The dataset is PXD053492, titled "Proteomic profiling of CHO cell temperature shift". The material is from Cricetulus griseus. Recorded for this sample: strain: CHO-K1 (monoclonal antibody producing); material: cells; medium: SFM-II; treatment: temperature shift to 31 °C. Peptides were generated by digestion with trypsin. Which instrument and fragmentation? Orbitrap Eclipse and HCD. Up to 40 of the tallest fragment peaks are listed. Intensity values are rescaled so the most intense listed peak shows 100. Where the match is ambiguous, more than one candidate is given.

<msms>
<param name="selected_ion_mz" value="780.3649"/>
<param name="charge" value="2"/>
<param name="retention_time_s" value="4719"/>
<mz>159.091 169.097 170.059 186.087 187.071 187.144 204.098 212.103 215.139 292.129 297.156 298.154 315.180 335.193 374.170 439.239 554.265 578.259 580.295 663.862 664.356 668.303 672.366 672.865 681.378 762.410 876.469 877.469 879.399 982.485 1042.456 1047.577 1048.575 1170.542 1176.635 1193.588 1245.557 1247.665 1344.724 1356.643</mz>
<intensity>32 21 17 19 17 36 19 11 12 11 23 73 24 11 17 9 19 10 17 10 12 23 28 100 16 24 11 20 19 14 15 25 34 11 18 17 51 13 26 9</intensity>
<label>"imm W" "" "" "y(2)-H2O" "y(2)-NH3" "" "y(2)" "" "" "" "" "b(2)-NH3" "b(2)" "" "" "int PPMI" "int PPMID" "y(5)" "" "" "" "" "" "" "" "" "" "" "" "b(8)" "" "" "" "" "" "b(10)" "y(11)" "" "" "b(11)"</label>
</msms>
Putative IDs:
  WKPPMIDNPNYQG: more likely than not
Precursor neutral mass: 1558.715 Da